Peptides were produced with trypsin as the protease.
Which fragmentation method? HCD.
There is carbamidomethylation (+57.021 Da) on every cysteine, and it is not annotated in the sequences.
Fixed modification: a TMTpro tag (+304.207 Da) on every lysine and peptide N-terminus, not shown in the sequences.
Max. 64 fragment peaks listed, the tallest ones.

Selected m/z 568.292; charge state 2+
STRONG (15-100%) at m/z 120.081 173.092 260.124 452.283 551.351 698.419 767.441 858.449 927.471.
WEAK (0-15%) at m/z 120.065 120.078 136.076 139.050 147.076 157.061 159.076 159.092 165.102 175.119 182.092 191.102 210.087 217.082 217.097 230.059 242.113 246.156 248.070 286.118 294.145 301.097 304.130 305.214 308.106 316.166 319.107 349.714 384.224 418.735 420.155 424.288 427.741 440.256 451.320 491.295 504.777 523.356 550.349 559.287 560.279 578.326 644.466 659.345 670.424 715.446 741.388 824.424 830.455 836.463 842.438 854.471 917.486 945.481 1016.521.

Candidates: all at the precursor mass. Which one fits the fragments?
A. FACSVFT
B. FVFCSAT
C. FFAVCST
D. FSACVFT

B; FVFCSAT. Matched b and y fragment ions: 3 for A, 8 for B, 3 for C and 3 for D.

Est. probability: 98%
Fragment annotation:
120.065	y(1)
120.081	imm F
159.076	int SA
173.092	y(2)-H2O
191.102	y(2)
230.059	int CS-H2O
248.070	int CS
260.124	y(3)-H2O
301.097	int CSA-H2O
305.214	intact tag
308.106	int FC
319.107	int CSA
420.155	y(4)-H2O
424.288	a(1)
452.283	b(1)
523.356	a(2)
551.351	b(2)
559.287	precursor-H2O^2
670.424	a(3)
698.419	b(3)
830.455	a(4)
858.449	b(4)
917.486	a(5)
927.471	b(5)-H2O
945.481	b(5)
1016.521	b(6)